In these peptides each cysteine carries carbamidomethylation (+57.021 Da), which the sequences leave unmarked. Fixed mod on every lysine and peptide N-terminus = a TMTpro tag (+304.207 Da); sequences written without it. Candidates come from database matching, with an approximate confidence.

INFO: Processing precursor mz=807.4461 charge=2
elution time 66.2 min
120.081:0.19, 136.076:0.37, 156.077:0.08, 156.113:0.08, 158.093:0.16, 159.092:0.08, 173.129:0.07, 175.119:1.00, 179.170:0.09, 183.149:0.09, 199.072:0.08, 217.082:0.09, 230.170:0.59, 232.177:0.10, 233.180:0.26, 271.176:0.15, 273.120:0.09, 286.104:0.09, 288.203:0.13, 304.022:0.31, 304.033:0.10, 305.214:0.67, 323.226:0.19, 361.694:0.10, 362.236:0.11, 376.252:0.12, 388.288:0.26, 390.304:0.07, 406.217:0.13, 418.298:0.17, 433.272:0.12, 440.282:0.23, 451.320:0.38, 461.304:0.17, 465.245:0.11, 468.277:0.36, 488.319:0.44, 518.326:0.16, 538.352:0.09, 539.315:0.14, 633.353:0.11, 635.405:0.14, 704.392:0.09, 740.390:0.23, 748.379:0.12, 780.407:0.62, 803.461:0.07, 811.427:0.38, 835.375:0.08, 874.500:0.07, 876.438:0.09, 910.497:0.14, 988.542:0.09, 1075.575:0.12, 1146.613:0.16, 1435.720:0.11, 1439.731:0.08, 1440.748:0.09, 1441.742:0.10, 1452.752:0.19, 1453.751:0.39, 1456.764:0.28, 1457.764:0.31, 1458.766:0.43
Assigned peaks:
175.119: y1 +R
288.203: y2 +I
488.319: y4 +SL
704.392: y6 +SE
803.461: y7 +V
874.500: y8 +A
988.542: y9 +N
1075.575: y10 +S
1146.613: y11 +A
468.277: b1 +Y
539.315: b2 +A
740.390: b4 +SN
811.427: b5 +A
910.497: b6 +V
158.093: y1-NH3
271.176: y2-NH3
440.282: a1
273.120: ASN internal
136.076: imm Y
305.214: whole tag
Top hit: YASNAVSESLIR
Confidence: high
Next best: none in contention
Modified residues: only the fixed ones | Molecular formula: C64[13C]7H117N17[15N]2O23 | Theoretical neutral mass: 1612.8745 Da | Precursor error: +1.9 ppm | Share of listed intensity explained: 40% | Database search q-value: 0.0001 | Measured neutral mass: 1612.878 Da | Order not fixed by the main ion series: S7-E8, S9-L10

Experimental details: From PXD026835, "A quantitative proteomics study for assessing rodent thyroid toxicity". The analysed material came from Rattus norvegicus. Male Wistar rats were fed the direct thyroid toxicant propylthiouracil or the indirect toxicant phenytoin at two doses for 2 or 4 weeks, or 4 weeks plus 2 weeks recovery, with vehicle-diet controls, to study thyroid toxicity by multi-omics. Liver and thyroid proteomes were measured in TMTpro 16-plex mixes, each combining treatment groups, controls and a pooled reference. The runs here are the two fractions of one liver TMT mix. Sample conditions: strain: Wistar (RjHan:WI), male; material: liver; fraction: 2. Proteolysis: trypsin. The instrument was Q Exactive HF, and the fragmentation method was HCD.